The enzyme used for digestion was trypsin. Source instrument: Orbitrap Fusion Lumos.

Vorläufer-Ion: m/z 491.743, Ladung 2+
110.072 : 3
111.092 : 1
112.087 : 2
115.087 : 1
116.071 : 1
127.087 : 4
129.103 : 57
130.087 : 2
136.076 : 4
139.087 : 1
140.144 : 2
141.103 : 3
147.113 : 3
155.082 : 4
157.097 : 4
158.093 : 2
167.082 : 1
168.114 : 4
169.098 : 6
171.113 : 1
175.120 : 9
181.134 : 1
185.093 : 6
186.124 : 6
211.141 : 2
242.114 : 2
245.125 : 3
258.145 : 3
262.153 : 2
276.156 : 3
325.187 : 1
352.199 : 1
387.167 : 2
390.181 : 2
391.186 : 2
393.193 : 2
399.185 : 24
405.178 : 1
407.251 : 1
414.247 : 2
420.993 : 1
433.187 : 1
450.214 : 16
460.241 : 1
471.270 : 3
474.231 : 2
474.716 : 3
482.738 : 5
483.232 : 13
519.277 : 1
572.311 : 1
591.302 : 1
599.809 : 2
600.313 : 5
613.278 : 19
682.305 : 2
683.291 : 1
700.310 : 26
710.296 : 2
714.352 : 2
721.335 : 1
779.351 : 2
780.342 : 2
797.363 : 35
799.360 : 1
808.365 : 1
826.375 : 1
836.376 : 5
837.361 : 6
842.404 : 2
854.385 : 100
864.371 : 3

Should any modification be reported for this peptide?
No reportable modification.

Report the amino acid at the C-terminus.
That is arginine (R).

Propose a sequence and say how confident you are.
KGPSYGMSR - confident, 99%

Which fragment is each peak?
112.087 immonium R-NH3; 127.087 internal-GP-CO; 136.076 immonium Y; 155.082 internal-GP; 157.097 internal-PS-CO; 158.093 y1-NH3; 167.082 internal-PS-H2O; 168.114 b2-H2O; 169.098 b2-NH3; 175.120 y1; 185.093 internal-PS; 186.124 b2; 242.114 internal-GPS; 245.125 y2-NH3; 262.153 y2; 352.199 b4-H2O; 390.181 y7-H2O++; 393.193 y3; 399.185 y7++; 405.178 internal-GPSY; 433.187 y4-NH3; 450.214 y4; 482.738 prec-H2O++; 483.232 prec-NH3++; 613.278 y5; 682.305 y6-H2O; 700.310 y6; 721.335 b7; 779.351 y7-H2O; 780.342 y7-NH3; 797.363 y7; 808.365 b8; 836.376 y8-H2O; 837.361 y8-NH3; 854.385 y8

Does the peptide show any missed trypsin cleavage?
Missed cleavage count: 1; located after K1.

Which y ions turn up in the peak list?
y1, y2, y3, y4, y5, y6, y7 and y8.

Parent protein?
Transgelin (TAGLN, Q01995), residues 4 to 12.